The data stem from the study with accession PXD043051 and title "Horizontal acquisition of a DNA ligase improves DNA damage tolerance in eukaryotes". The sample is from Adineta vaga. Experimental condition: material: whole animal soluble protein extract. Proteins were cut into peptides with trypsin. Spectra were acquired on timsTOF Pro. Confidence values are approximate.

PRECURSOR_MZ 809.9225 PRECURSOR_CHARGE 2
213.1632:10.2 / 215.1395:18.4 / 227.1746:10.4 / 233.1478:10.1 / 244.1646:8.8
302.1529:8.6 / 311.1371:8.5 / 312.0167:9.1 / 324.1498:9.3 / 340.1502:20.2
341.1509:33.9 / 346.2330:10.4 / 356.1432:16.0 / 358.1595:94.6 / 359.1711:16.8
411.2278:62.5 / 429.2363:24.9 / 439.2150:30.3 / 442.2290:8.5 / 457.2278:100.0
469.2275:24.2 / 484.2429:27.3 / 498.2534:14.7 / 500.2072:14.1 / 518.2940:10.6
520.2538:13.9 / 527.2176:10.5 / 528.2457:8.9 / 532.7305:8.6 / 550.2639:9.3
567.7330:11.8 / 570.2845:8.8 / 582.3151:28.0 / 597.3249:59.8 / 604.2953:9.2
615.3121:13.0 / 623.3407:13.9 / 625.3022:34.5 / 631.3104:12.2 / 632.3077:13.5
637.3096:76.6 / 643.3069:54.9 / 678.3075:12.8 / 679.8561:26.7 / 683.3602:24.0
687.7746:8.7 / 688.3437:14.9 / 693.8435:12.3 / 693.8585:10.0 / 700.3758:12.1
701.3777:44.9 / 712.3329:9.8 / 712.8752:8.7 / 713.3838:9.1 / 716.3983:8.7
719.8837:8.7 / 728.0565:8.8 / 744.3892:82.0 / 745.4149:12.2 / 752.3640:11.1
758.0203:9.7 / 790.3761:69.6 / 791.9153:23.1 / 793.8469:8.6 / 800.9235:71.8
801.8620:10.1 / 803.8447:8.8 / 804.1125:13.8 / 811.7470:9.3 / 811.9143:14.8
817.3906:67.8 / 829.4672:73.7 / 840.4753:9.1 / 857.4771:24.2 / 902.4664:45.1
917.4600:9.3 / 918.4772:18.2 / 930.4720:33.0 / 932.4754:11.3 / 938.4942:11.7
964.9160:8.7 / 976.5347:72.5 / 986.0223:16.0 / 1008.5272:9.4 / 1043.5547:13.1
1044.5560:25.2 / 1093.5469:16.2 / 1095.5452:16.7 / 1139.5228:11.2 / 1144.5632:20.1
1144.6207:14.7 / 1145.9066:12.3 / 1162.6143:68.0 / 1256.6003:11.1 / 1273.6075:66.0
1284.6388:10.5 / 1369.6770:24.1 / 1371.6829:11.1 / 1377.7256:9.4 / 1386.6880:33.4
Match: EIDVWFKPEEILT
Confidence: 99%
Calculated mass: 1617.8290 Da | Intensity explained: 52% | Cleavages seen: 8 of 12 | Residues whose order the peaks leave open: E1-D3, P8-E9, L12-T13
Identified fragments:
215.1395: a2
227.1746: int IL
233.1478: y2
340.1502: b3-H2O
346.2330: y3
356.1432: int PEE
358.1595: b3
429.2363: a4
439.2150: b4-H2O
457.2278: b4
469.2275: int PEEI
484.2429: int KPEE
582.3151: int PEEIL
615.3121: a5
625.3022: b5-H2O
637.3096: b10^2
643.3069: b5
679.8561: y11-H2O^2
683.3602: y6-H2O
693.8435: b11^2
701.3777: y6
790.3761: b6
800.9235: precursor-H2O^2
829.4672: y7
918.4772: b7
976.5347: y8
1144.5632: b9
1162.6143: y9
1273.6075: b10
1369.6770: b11-NH3
1386.6880: b11